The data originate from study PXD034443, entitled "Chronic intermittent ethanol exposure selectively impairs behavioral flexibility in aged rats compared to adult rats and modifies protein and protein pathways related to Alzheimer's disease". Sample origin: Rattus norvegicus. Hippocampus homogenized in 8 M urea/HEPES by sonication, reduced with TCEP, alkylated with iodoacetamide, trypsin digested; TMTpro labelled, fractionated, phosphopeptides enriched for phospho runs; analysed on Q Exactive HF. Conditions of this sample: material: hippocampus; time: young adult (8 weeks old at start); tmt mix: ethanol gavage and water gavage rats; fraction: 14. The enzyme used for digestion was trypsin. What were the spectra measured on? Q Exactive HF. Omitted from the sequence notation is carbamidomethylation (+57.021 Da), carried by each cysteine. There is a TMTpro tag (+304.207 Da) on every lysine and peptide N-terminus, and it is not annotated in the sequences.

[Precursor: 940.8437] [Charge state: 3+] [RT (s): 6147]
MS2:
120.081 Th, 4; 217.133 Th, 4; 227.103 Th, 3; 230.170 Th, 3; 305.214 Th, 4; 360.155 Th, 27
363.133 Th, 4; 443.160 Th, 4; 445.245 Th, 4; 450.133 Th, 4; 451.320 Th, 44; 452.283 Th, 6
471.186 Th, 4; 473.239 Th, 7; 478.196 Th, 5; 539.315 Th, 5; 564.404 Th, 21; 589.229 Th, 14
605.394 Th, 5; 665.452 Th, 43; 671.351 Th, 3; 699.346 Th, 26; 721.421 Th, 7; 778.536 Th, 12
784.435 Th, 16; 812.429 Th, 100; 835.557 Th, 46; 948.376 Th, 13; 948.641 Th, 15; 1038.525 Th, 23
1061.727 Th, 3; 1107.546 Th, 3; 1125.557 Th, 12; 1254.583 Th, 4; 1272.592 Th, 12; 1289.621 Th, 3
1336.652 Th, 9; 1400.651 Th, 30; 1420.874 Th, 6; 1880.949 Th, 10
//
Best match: FSCIPESM(+15.99)QPFDLLGITIK [99%]
Modifications: oxidation on M8; Molecular formula: C116[13C]14H208N24[15N]4O36S2; Theoretical neutral mass: 2819.5099 Da; Precursor error: -0.2 ppm; Share of listed intensity explained: 88%; Protein's organism: Rattus norvegicus; Residues whose order the peaks leave open: P5-E6, P10-D12
Peak assignments: 120.081 (imm. F); 227.103 (internal PE); 305.214 (intact tag); 360.155 (internal PFD); 363.133 (internal SM(+15.99)Q); 451.320 (y1+); 452.283 (b1+); 473.239 (internal PFDL); 539.315 (b2+); 564.404 (y2+); 589.229 (internal PESM(+15.99)Q); 665.452 (y3+); 671.351 (a3+); 699.346 (b3+); 778.536 (y4+); 784.435 (a4+); 812.429 (b4+); 835.557 (y5+); 948.641 (y6+); 1038.525 (b6+); 1061.727 (y7+); 1107.546 (b7-H2O+); 1125.557 (b7+); 1254.583 (b8-H2O+); 1272.592 (b8+); 1336.652 (b9-CH4SO+); 1400.651 (b9+); 1420.874 (y10+)